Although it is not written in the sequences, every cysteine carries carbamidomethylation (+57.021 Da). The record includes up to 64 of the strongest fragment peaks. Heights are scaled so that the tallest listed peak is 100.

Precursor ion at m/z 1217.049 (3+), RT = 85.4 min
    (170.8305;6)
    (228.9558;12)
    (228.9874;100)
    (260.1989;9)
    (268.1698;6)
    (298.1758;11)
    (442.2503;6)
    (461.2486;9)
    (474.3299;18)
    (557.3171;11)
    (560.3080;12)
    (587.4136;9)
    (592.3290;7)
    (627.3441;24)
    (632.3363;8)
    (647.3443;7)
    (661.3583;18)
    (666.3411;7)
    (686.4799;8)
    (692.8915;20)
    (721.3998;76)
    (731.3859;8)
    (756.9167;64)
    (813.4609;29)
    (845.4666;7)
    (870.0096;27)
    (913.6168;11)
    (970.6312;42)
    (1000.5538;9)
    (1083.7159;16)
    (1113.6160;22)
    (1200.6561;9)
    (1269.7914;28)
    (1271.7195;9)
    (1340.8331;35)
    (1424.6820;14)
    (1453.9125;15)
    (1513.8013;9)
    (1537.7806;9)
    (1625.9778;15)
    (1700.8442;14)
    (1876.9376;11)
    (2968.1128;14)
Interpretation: not identified

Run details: The enzyme used for digestion was trypsin. Peptides were fragmented with HCD and the spectra were recorded on Orbitrap Exploris 480.